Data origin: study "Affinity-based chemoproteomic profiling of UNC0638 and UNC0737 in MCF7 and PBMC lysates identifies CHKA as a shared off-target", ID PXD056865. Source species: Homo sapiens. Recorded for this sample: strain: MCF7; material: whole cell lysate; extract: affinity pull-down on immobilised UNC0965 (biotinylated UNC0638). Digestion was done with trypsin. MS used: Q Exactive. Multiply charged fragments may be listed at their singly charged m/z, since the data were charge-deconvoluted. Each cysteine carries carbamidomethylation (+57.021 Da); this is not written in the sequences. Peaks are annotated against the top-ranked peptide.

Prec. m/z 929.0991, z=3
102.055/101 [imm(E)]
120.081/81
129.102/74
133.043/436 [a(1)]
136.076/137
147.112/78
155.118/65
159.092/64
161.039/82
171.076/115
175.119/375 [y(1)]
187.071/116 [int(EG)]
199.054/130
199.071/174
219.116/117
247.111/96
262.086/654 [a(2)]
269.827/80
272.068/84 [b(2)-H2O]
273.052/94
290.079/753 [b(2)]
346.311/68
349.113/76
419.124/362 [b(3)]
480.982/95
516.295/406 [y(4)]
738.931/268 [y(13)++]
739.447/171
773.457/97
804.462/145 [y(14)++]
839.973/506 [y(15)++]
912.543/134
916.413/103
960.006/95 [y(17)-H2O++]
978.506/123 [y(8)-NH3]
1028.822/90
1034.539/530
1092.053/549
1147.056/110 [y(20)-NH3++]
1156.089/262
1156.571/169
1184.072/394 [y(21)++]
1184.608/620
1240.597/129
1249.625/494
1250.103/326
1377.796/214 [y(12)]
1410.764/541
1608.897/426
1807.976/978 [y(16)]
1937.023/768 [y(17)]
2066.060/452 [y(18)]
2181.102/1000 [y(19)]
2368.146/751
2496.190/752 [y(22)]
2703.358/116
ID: CEEGEDEEEAMVVAVIPRPEPMLR [firm, 99%]
Theoretical neutral mass: 2784.2769 Da
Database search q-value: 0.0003
Protein: Spindlin interactor and repressor of chromatin-binding protein (SPINDOC, Q9BUA3)
Residues: 19-42
Measured neutral mass: 2784.275 Da
Order taken from the database: C1-E2, G4-E5, V13-E20, P21-L23